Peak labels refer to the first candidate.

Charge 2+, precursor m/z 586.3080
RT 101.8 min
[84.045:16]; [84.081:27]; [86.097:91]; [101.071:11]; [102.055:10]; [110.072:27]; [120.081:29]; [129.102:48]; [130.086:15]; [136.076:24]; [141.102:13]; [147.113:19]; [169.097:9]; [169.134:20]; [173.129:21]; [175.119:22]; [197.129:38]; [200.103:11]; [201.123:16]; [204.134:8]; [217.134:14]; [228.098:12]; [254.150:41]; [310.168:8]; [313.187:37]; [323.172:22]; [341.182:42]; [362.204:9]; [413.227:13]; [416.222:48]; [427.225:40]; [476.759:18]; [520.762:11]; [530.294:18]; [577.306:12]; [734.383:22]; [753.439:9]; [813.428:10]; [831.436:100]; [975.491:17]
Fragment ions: y1 +K at 147.11 | y2 +G at 204.13 | y4 +GT at 362.20 | y6 +PA at 530.29 | y8 +FG at 734.38 | y9 +P at 831.44 | y9++ at 416.22 | y11 +GS at 975.49 | b2 +[Delta:H(2)C(2)]-LG at 197.13 | b3 +G at 254.15 | b4 +S at 341.18 | y1-H2O at 129.10 | y1-NH3 at 130.09 | y9-H2O at 813.43 | b4-H2O at 323.17 | a2 at 169.13 | a4 at 313.19 | parent-H2O++ at 577.31 | internal PA-CO at 141.10 | internal PA at 169.10 | K-NH3 immonium at 84.08 | L/I immonium at 86.10 | F immonium at 120.08
Peptide: [Delta:H(2)C(2)]-LGGSPFGPAGTGK (confidence 0.90)
Calculated mass: 1170.6033 Da; Source protein: Dynein heavy chain, cytoplasmic (Dhc64C, P37276); Species: Drosophila melanogaster; Measured neutral mass: 1170.601 Da

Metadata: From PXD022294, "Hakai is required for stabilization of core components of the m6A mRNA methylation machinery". In terms of species, the sample is from Drosophila melanogaster. The sample: strain: S2R+; material: cells; genotype: control knockdown (lacZ dsRNA). Proteins were subjected to digestion with trypsin. Spectra from Q Exactive Plus, fragmentation method HCD.